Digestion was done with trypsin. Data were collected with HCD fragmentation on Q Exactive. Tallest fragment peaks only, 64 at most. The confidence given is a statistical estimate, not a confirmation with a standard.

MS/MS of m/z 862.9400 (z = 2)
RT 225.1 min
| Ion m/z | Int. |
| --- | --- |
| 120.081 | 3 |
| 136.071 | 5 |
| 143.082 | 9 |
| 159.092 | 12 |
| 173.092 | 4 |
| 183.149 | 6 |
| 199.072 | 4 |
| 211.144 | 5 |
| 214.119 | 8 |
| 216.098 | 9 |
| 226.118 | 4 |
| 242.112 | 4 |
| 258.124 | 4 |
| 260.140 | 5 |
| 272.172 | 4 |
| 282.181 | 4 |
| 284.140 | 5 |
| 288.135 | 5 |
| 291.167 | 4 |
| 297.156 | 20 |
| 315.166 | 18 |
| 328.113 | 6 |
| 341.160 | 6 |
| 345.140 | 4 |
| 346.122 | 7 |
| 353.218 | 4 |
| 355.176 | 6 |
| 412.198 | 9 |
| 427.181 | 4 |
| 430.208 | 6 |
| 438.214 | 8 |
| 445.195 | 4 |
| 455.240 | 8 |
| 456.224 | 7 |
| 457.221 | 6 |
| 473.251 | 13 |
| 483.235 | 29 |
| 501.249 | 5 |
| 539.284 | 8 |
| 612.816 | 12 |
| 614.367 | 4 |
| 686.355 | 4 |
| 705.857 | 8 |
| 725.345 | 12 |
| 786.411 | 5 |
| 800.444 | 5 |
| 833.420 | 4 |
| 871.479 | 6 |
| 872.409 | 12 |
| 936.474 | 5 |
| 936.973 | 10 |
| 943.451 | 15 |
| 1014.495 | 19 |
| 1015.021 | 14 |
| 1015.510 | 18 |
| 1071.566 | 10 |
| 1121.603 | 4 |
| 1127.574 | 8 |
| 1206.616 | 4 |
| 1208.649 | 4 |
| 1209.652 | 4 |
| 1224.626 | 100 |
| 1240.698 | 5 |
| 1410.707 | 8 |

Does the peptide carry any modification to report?
Negative.

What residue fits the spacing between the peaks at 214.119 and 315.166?
Subtraction gives 101.047, which matches the residue mass of threonine (T) (101.048).

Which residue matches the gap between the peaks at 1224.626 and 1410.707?
The observed gap, 186.081, agrees with the residue mass of tryptophan (W), 186.079.

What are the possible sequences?
AAATWPLAAFGEFTSGK, 99%

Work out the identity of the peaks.
120.081	imm. F
143.082	b2
159.092	imm. W
173.092	AT internal
183.149	PL-CO internal
211.144	PL internal
214.119	b3
260.140	TW-CO internal
282.181	PLA internal
284.140	WP internal
288.135	TW internal
291.167	y3
297.156	b4-H2O
315.166	b4
353.218	PLAA internal
430.208	AATW internal
456.224	ATWP internal
473.251	a5
483.235	b5-H2O
501.249	b5
539.284	y5
612.816	y12 2+
705.857	y13 2+
725.345	y7
872.409	y8
943.451	y9
1014.495	y10
1127.574	y11
1206.616	y12-H2O
1224.626	y12
1410.707	y13